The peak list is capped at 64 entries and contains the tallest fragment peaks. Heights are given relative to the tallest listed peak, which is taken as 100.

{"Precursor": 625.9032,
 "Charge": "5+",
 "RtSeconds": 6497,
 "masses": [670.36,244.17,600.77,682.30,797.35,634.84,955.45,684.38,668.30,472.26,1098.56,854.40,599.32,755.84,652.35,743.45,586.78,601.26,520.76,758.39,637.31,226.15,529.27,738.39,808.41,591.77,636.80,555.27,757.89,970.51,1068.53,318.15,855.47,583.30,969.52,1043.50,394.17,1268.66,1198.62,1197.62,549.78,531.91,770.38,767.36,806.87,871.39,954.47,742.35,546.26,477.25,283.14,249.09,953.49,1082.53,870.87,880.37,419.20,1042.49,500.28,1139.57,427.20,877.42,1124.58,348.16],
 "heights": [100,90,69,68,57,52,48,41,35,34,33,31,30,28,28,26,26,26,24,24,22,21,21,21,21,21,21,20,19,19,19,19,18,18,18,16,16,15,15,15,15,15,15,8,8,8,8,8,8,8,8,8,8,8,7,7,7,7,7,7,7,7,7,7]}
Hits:
1) TREITHTNSC[Carbamidomethyl]YFTM[Oxidation]VAVENGKPTPMPK | firm
Modifications: carbamidomethylation on C10 and oxidation on M14 | Calculated mass: 3124.4780 Da | Precursor error: +0.5 ppm | Intensity explained: 69% | Cleavages seen: 17 of 26 | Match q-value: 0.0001 | Residues whose order the peaks leave open: T1-I4, T5-H6, T7-N8, G20-K21, P22-T23, P24-M25, P26-K27
Fragment assignments: y2-H2O 226.15, y2 244.17, internal TM[Oxidation] 249.09, internal M[Oxidation]VA 318.15, internal TM[Oxidation]V 348.16, internal TM[Oxidation]VA 419.20, internal PTPM 427.20, y4 472.26, b8++ 477.25, b4 500.28, b9++ 520.76, y10++ 549.78, b10-H2O++ 591.77, y11++ 599.32, b10++ 600.77, y12++ 634.84, y6-H2O 652.35, y6 670.36, b11++ 682.30, y13++ 684.38, b6 738.39, b12++ 755.84, y14++ 757.89, y14++ isotope 758.39, b13-H2O++ 797.35, y15++ 808.41, y8 855.47, b14-H2O++ 870.87, b8 953.49, y17-H2O++ 954.47, y9 969.52, y9 isotope 970.51, precursor+++ 1042.49, y18++ 1043.50, y10 1098.56, y11 1197.62, y11 isotope 1198.62, y12 1268.66

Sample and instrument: Experimental condition: organism: Helicobacter pylori. Digestion protease: trypsin.